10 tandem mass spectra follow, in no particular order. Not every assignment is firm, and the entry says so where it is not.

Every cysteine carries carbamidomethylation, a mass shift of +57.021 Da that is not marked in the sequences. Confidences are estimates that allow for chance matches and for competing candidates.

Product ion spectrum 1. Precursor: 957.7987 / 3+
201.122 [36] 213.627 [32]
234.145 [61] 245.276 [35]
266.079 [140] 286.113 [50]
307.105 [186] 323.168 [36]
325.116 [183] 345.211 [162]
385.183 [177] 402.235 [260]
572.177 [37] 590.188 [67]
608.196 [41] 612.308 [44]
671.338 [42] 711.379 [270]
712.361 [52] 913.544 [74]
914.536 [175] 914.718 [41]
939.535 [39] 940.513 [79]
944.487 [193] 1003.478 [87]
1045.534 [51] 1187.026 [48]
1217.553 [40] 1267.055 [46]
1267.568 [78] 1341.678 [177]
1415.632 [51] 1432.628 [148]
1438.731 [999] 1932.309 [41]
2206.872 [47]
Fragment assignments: 201.12 -> int(IS) | 234.15 -> y2 | 323.17 -> int(PPQ) | 402.24 -> y4 | 671.34 -> y13++ | 944.49 -> y9 | 1003.48 -> b19-H2O++ | 1045.53 -> y10 | 1217.55 -> b11 | 1341.68 -> y13 | 1415.63 -> b13-NH3 | 1432.63 -> b13 | 1438.73 -> y14
Assignment: SEEKEGEISLDTNPPQATPLNSMPASK with an M+1 precursor (prob. 90%)

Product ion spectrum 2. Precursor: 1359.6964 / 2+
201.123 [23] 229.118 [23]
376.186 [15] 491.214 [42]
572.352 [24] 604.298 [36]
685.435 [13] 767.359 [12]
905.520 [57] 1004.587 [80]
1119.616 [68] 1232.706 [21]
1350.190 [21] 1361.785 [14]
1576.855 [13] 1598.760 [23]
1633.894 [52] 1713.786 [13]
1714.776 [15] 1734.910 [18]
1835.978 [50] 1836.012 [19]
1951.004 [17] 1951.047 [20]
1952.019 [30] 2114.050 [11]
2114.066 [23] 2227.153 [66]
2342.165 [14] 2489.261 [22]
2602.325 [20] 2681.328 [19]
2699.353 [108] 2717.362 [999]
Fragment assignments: 201.12 -> a2 | 229.12 -> b2 | 376.19 -> b3 | 491.21 -> b4 | 572.35 -> y5 | 604.30 -> b5 | 685.44 -> y6 | 767.36 -> b6 | 905.52 -> y8 | 1004.59 -> y9 | 1119.62 -> y10 | 1232.71 -> y11 | 1350.19 -> precursor-H2O++ | 1576.86 -> y14 | 1598.76 -> b14 | 1633.89 -> y15 | 1713.79 -> b15 | 1714.78 -> b15 M+1 | 1835.98 -> y17 | 1951.00 -> y18 | 1952.02 -> y18 M+1 | 2114.07 -> y19 | 2227.15 -> y20 | 2342.17 -> y21 | 2489.26 -> y22 | 2602.33 -> y23 | 2717.36 -> precursor
Assignment: DIFDLYDTTGSEKIDVGYLGQVLR with an M+1 precursor (prob. 90%)

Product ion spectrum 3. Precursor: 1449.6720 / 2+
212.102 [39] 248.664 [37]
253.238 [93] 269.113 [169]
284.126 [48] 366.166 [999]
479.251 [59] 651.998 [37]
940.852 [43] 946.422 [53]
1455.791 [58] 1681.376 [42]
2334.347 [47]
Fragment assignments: 212.10 -> int(NP) | 269.11 -> y2 | 284.13 -> int(PAD) | 366.17 -> y3 | 479.25 -> y4 | 946.42 -> b9
Assignment: TLCSAADQVLNSLEEFNPADWGLPSY with an M+1 precursor (prob. 60%)

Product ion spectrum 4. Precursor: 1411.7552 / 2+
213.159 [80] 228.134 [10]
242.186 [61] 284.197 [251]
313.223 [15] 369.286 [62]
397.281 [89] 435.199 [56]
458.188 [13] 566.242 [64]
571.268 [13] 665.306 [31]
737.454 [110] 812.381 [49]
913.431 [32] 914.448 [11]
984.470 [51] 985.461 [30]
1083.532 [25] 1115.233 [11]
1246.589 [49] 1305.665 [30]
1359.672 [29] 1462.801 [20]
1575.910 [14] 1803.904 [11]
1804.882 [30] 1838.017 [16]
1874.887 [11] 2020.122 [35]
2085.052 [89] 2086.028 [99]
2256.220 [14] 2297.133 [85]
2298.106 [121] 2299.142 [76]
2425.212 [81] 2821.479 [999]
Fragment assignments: 213.16 -> b2 | 242.19 -> int(LK) | 284.20 -> b3 | 313.22 -> int(ALK) | 369.29 -> a4 | 397.28 -> b4 | 435.20 -> y3 | 566.24 -> y4 | 665.31 -> y5 | 737.45 -> b7 | 812.38 -> y6 | 913.43 -> y7 | 984.47 -> y8 | 1083.53 -> y9 | 1246.59 -> y10 | 1359.67 -> y11 | 1462.80 -> b14 | 1575.91 -> b15 | 1838.02 -> b17 | 1874.89 -> y16 | 2085.05 -> y18 | 2256.22 -> b21 | 2297.13 -> y20 | 2425.21 -> y21 | 2821.48 -> precursor
Assignment: VLALKPDPLASLEDIYVATFVMCQK with an M+1 precursor (prob. 99%)

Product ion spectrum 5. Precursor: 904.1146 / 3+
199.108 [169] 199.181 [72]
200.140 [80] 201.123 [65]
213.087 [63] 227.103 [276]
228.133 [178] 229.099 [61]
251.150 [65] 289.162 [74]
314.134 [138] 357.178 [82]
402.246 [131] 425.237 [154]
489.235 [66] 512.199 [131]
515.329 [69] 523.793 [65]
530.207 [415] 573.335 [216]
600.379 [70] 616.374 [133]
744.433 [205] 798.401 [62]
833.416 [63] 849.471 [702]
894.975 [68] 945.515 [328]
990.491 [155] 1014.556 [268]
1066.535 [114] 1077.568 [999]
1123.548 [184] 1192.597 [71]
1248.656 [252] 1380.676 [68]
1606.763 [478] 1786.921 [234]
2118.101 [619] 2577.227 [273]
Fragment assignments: 200.14 -> a2 | 228.13 -> b2 | 314.13 -> int(PES) | 357.18 -> b3 | 425.24 -> y7++ | 489.24 -> int(PLYD) | 530.21 -> int(PESTD) | 849.47 -> y7 | 1077.57 -> y9 | 1192.60 -> y10 | 1380.68 -> y12 | 1606.76 -> y14 | 2577.23 -> y23-NH3
Assignment: NLEGIIESFVPESTDPMPLYDTLK with an M+2 precursor (prob. 90%)

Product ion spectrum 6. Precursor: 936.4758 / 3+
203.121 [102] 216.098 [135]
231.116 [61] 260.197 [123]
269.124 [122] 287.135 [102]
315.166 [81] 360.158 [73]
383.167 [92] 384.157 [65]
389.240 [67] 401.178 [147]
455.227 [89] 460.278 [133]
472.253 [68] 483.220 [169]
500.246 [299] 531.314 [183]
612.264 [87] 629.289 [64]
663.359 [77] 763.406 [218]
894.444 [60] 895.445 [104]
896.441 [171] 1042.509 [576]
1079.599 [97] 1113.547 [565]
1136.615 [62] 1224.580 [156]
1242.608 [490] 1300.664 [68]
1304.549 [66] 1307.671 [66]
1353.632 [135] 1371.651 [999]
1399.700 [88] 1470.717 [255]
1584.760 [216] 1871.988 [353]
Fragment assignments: 203.12 -> a2 | 231.12 -> b2 | 360.16 -> b3 | 1307.67 -> b12 | 1399.70 -> y13
Assignment: MVEVLAEEAHVVTPMSEFAGQIHAIV (prob. 60%)

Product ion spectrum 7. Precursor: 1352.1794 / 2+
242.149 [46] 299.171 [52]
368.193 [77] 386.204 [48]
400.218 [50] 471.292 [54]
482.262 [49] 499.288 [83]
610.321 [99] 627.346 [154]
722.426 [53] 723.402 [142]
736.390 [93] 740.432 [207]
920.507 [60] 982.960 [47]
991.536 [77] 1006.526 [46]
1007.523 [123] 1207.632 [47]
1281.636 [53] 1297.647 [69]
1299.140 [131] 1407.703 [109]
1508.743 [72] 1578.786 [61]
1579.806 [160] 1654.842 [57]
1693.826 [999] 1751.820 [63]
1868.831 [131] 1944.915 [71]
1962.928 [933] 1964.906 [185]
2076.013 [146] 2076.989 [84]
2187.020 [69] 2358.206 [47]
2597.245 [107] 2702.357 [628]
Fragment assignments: 242.15 -> int(IQ) | 299.17 -> int(GIQ) | 368.19 -> b4-H2O | 386.20 -> b4 | 400.22 -> int(TGIQ) | 471.29 -> a5 | 482.26 -> b5-NH3 | 499.29 -> b5 | 610.32 -> b6-NH3 | 627.35 -> b6 | 722.43 -> b7-H2O | 723.40 -> b7-NH3 | 736.39 -> y6 | 740.43 -> b7 | 920.51 -> y8 | 991.54 -> y9 | 1207.63 -> y11 | 1407.70 -> y13 | 1508.74 -> y14 | 1693.83 -> b17-H2O | 1751.82 -> y17 | 1944.92 -> y19-H2O | 1962.93 -> y19 | 2076.01 -> y20 | 2187.02 -> y21-NH3 | 2702.36 -> precursor
Assignment: NLTGIQLPNGGETAESEAAIDDFIVK with an M+1 precursor (prob. 90%)

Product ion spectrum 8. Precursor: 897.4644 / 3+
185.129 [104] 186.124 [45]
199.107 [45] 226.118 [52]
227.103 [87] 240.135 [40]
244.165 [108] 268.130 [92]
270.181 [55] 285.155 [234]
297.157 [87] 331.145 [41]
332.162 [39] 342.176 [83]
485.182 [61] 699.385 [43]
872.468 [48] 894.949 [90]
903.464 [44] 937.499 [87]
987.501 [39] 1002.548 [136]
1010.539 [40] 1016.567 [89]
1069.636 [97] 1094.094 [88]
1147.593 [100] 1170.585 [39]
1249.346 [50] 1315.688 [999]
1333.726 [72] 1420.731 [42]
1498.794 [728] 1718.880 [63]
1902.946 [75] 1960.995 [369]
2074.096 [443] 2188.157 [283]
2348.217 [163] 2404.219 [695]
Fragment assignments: 185.13 -> int(LA) | 186.12 -> int(GK) | 199.11 -> int(PE-CO) | 227.10 -> int(PE) | 268.13 -> b3-NH3 | 285.16 -> b3 | 331.15 -> int(LGC) | 332.16 -> int(ISM) | 342.18 -> b4 | 485.18 -> b5-NH3 | 937.50 -> y17++ | 1002.55 -> y9 | 1094.09 -> y20++ | 1170.59 -> b11-H2O | 1315.69 -> y12 | 1961.00 -> y18 | 2074.10 -> y19 | 2404.22 -> y22
Assignment: NGLGCIISMLEGKPESPENLAFALK with an M+2 precursor (prob. 90%)

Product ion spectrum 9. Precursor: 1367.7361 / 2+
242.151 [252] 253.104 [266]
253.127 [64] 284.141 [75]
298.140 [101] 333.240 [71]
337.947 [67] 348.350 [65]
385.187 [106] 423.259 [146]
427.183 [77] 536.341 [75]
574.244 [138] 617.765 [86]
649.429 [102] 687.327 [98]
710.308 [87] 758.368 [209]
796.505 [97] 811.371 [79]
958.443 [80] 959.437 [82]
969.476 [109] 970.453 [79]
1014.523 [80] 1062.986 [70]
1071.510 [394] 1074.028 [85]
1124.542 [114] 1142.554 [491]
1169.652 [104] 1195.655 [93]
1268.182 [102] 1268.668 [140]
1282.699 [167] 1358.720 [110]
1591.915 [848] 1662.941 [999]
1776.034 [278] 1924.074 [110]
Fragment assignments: 284.14 -> int(PW) | 298.14 -> int(PEA) | 385.19 -> b3 | 423.26 -> y3 | 427.18 -> int(PEAE) | 536.34 -> y4 | 649.43 -> y5 | 796.51 -> y6 | 811.37 -> b7 | 958.44 -> b8 | 1071.51 -> b9 | 1124.54 -> b10-H2O | 1142.55 -> b10 | 1195.66 -> y10 | 1268.18 -> y22++ | 1282.70 -> y11 | 1358.72 -> precursor-NH3++ | 1591.92 -> y14 | 1662.94 -> y15 | 1776.03 -> y16
Assignment: TPWPEAEFIAPLVSGDQVFLILYK with an M+1 precursor (prob. 99%)

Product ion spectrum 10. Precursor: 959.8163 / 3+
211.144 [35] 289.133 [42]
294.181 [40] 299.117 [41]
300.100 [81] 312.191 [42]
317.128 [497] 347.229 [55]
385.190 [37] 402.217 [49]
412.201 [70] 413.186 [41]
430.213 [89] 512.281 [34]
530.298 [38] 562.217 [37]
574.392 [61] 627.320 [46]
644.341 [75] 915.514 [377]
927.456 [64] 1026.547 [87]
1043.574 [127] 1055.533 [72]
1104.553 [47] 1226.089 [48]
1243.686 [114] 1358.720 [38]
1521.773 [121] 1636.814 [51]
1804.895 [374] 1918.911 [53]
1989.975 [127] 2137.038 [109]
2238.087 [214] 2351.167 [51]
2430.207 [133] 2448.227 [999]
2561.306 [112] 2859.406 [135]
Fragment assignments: 211.14 -> int(LP) | 289.13 -> a3 | 294.18 -> int(PLT-H2O) | 299.12 -> b3-H2O | 300.10 -> b3-NH3 | 312.19 -> int(PLT) | 317.13 -> b3 | 347.23 -> y3 | 402.22 -> a4 | 412.20 -> b4-H2O | 413.19 -> b4-NH3 | 430.21 -> b4 | 530.30 -> int(PLTFA) | 562.22 -> int(PADYD) | 574.39 -> y5 | 644.34 -> int(PLTFAN) | 915.51 -> y8 | 1026.55 -> y9-NH3 | 1043.57 -> y9 | 1055.53 -> b10-H2O | 1243.69 -> y11 | 1358.72 -> y12 | 1521.77 -> y13 | 1636.81 -> y14 | 1804.90 -> y16 | 1989.98 -> y18 | 2137.04 -> y19 | 2238.09 -> y20 | 2351.17 -> y21 | 2430.21 -> y22-H2O | 2448.23 -> y22 | 2561.31 -> y23
Assignment: QGMLPLTFANPADYDSIQPEDKVSLK (prob. 75%)

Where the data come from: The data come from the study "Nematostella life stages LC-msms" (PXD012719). Biological source: Nematostella vectensis. Digested with trypsin. For these measurements the instrument was Q Exactive. Multiply charged fragments may be listed at their singly charged m/z, since the data were charge-deconvoluted.